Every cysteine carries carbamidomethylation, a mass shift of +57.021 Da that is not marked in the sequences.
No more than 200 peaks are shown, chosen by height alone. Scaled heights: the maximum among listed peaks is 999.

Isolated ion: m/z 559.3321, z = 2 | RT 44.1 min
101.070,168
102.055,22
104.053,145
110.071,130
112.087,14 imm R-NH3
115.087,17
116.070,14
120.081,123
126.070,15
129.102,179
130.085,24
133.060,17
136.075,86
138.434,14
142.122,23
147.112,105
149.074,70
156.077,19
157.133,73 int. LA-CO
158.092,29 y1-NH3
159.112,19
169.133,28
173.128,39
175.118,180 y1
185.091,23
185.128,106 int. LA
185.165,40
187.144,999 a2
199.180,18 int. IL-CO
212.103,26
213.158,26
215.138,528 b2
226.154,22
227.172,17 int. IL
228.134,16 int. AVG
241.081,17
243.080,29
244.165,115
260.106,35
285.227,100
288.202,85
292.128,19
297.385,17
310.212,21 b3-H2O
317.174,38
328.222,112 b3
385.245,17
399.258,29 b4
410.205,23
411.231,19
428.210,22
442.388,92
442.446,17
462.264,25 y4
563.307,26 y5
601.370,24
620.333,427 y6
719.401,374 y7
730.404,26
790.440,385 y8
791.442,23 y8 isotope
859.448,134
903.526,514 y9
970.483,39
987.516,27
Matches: {"TILAVGTTSVR": "99%"}
Molecular formula: C48H88N14O16
Matched intensity: 63%
Bonds covered: 7 of 10
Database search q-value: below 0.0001
Source protein: S-adenosylmethionine:tRNA ribosyltransferase-isomerase (queA, A0AA87TF09)

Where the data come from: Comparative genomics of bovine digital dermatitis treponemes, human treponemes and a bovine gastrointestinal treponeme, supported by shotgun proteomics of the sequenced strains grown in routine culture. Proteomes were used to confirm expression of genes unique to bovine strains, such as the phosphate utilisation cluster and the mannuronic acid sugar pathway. The sample: material: cell pellet. The protease here was trypsin. These spectra were measured on Q Exactive.